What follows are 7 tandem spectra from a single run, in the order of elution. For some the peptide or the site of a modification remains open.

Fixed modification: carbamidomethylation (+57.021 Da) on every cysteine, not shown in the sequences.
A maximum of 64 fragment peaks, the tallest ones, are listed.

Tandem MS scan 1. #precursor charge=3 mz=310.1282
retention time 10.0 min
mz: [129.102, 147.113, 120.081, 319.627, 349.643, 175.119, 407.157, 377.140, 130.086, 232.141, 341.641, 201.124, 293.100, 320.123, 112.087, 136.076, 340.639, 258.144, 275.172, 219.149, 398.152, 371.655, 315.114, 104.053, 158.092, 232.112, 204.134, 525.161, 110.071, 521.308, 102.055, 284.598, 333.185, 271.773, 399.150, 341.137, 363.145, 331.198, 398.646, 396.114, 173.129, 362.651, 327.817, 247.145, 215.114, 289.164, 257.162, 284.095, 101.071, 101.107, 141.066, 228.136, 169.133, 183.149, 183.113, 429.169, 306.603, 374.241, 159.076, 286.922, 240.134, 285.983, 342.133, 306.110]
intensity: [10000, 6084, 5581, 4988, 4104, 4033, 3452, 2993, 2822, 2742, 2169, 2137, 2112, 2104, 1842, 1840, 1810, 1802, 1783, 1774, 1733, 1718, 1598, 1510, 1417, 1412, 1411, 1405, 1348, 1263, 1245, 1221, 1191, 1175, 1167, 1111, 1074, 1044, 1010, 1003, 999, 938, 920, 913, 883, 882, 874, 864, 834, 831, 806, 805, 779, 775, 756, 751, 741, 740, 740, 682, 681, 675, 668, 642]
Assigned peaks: y1 (175.119), y2 (232.141), y3 (333.185), y5(2+) (315.114), y6(2+) (371.655), y7(2+) (429.169), y1-NH3 (158.092), y2-NH3 (215.114), y5-H2O(2+) (306.110), y5-NH3(2+) (306.603), y6-H2O(2+) (362.651), y6-NH3(2+) (363.145), a2 (159.076), imm. E (102.055), imm. R-NH3 (112.087)
Peptide call: ADLEETGR, carrying a calcium ion in place of two protons (+37.947 Da) at an undetermined site
Estimated probability: 0.90
Other possibilities: none close

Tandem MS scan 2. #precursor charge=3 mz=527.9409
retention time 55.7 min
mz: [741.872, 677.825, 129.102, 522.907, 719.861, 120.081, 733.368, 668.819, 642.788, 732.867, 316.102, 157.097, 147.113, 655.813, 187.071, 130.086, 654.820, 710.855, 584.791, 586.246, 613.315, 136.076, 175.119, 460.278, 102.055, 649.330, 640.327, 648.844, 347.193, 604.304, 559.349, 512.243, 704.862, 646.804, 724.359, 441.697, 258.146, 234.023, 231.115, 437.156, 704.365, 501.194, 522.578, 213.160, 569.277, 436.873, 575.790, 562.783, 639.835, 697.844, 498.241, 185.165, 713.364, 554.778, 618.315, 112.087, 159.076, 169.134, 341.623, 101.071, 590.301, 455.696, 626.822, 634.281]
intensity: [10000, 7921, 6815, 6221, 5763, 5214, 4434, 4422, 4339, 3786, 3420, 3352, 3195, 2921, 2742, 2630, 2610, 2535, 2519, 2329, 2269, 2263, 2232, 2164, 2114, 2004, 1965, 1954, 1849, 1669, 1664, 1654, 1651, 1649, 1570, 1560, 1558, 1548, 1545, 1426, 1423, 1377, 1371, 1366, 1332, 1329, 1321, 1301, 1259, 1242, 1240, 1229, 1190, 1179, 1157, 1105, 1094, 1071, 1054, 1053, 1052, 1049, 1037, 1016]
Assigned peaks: y1 (147.113), y3 (347.193), y4 (460.278), y5 (559.349), y11(2+) (613.315), y12(2+) (648.844), y13(2+) (713.364), y14(2+) (741.872), b2 (157.097), y1-NH3 (130.086), y12-H2O(2+) (639.835), y12-NH3(2+) (640.327), y13-H2O(2+) (704.365), y14-H2O(2+) (732.867), y14-NH3(2+) (733.368), a2 (129.102), a3 (258.146), imm. E (102.055), y13-H2O(2+) M+1 (704.862)
Peptide call: VGEATETALIVLAEK plus a calcium ion in place of two protons (+37.947 Da), site not determined
Estimated probability: 0.90
Other possibilities: none close

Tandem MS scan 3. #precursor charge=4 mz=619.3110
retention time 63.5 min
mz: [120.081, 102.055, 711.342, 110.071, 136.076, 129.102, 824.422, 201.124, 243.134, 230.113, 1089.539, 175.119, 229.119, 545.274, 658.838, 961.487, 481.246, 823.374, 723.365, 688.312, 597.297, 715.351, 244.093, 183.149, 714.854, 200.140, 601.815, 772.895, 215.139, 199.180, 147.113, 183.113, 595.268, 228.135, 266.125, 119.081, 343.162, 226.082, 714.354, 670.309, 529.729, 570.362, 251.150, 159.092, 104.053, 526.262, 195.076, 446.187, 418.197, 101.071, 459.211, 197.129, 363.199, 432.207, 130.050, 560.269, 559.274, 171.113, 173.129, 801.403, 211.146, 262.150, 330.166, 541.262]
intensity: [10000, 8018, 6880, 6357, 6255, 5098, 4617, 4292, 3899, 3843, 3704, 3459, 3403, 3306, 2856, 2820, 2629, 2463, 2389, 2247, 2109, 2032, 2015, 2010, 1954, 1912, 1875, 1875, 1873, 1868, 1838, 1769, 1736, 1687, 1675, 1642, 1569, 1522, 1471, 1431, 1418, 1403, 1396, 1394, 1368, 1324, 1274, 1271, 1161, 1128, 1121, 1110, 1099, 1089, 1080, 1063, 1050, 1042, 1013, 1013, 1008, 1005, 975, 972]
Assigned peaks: nothing assigned
Peptide call: no confident match

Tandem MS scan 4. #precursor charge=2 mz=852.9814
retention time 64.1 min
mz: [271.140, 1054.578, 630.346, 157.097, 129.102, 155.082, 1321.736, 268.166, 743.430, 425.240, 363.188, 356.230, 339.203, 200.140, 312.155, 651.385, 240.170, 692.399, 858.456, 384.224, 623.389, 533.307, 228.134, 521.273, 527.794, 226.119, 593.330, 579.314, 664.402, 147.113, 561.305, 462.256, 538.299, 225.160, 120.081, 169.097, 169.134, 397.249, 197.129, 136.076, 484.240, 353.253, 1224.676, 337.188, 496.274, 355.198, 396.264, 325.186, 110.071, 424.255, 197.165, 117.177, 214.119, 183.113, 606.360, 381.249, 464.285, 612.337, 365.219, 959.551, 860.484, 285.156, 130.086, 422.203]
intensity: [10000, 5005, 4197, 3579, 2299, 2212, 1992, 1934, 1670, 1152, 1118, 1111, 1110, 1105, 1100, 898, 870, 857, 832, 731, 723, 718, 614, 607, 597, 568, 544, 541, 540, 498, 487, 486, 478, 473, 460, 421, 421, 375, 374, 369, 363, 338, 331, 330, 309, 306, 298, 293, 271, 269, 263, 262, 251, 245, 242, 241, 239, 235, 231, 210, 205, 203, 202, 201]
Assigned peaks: nothing assigned
Peptide call: unknown

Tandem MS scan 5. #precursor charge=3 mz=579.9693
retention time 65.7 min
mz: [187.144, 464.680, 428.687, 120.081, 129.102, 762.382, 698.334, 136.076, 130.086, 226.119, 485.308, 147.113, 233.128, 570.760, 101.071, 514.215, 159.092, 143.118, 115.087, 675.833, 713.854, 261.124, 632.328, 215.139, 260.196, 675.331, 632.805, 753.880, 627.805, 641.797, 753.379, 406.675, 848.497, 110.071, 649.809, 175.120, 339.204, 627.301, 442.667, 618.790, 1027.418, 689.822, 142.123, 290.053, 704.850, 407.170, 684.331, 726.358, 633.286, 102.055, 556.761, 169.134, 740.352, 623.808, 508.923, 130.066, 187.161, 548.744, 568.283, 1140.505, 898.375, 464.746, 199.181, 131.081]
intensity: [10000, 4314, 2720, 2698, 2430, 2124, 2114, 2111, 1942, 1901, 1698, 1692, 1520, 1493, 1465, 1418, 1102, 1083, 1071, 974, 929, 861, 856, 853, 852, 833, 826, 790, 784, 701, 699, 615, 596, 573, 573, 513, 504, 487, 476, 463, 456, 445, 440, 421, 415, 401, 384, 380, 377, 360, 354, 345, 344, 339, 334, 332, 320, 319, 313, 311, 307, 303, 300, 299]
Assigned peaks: y1 (147.113), y2 (260.196), y4 (485.308), y10(2+) (632.328), y11(2+) (713.854), y12(2+) (762.382), b2 (215.139), y1-H2O (129.102), y1-NH3 (130.086), y10-NH3(2+) (623.808), y11-H2O(2+) (704.850), y12-H2O(2+) (753.379), a2 (187.144), int. PQI (339.204), imm. Q (101.071), imm. Y (136.076), imm. W (159.092), y12-H2O(2+) M+1 (753.880)
Peptide call: TLPYWNEVIVPQIK plus a calcium ion in place of two protons (+37.947 Da), site not determined
Estimated probability: 0.40
Other possibilities: none close

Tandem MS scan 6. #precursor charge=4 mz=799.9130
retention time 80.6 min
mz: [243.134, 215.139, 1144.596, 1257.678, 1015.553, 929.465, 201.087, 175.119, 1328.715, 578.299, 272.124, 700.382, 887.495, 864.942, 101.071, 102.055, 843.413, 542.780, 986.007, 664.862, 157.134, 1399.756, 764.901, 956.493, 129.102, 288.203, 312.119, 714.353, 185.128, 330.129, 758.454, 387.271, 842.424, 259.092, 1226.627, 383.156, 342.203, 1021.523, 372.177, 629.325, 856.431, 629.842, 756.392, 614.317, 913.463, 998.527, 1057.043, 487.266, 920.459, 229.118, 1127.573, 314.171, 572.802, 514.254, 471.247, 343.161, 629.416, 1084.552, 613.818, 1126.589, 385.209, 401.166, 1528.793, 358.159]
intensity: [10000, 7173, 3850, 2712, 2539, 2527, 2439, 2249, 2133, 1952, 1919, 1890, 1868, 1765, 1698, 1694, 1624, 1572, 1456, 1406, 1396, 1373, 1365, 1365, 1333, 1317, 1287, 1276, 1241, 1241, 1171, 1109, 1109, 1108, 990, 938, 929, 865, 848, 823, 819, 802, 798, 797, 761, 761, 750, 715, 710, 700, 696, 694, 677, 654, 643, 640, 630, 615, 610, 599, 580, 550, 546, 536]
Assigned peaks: y1 (175.119), y2 (288.203), y3 (387.271), y5 (629.416), y6 (758.454), y7 (887.495), y8 (1015.553), y9 (1144.596), y9(2+) (572.802), y10 (1257.678), y11 (1328.715), y11(2+) (664.862), y12 (1399.756), y12(2+) (700.382), y13 (1528.793), y13(2+) (764.901), y15(2+) (864.942), y16(2+) (929.465), y17(2+) (986.007), y18(2+) (1021.523), y19(2+) (1057.043), b2 (243.134), b3 (314.171), b7 (843.413), b8 (956.493), b9 (1084.552), b9(2+) (542.780), b10(2+) (578.299), b11 (1226.627), b11(2+) (613.818), y8-NH3 (998.527), y9-H2O (1126.589), y9-NH3 (1127.573), y13-NH3(2+) (756.392), y15-NH3(2+) (856.431), y16-H2O(2+) (920.459), a2 (215.139), int. AL-CO (157.134), int. AL (185.128), int. EA (201.087), int. D(+14.02)E (259.092), int. AEA (272.124), int. EEA-H2O (312.119), int. EEA (330.129), int. AEAA (343.161), int. D(+14.02)EL (372.177), int. AALE (385.209), int. EAEA (401.166), imm. Q (101.071), imm. E (102.055), b11(2+) M+1 (614.317)
Peptide call: LEAE(+14.02)KD(+14.02)ELQAALEEAEAALEQEENKVLR
Estimated probability: 0.25
Other possibilities: LEAEKD(+14.02)E(+14.02)LQAALEEAEAALEQEENKVLR (0.25); LEAE(+14.02)KDE(+14.02)LQAALEEAEAALEQEENKVLR (0.15); LEAEK(+14.02)D(+14.02)ELQAALEEAEAALEQEENKVLR (0.10)

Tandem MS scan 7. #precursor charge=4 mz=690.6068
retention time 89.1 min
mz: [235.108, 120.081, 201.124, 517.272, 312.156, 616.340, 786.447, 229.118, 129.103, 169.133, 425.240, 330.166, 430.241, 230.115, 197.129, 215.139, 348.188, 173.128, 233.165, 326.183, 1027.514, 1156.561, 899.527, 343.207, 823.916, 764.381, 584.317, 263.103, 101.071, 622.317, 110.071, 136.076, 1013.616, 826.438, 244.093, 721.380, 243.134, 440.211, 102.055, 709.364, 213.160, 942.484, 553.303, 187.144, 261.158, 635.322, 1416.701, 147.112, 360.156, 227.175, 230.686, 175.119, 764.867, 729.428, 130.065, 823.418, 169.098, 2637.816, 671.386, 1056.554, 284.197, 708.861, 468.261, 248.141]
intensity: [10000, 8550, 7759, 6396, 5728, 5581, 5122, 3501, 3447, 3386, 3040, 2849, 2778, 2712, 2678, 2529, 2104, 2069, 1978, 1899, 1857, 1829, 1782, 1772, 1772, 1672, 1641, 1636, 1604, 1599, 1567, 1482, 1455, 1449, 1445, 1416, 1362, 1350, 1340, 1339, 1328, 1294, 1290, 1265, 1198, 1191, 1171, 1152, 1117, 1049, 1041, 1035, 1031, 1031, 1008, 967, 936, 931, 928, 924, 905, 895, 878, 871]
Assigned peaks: y1 (147.112), y2 (261.158), y3 (348.188), y5 (584.317), y7 (826.438), y9 (1027.514), y10 (1156.561), y11(2+) (635.322), y12 (1416.701), y12(2+) (708.861), y19(2+) (1056.554), y1-H2O (129.103), y13-NH3(2+) (764.381), a1 (102.055), int. DGA (244.093), int. PVD (312.156), int. LES (330.166), int. PVDGA (440.211), imm. Q (101.071), imm. H (110.071), imm. F (120.081), y12(2+) M+1 (709.364)
Peptide call: EFPVDGALNVLGQFLESNLEHVSNK isolated at M+3
Estimated probability: 0.90
Other possibilities: none close
Calculated monoisotopic mass: 2755.3817 Da
Stretches of unproven order: E1-G6, A7-Q13, S17-N18, L19-E20, H21-V22

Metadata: Protease for the digest: trypsin. MS2 spectra: HCD, acquired on Q Exactive Plus.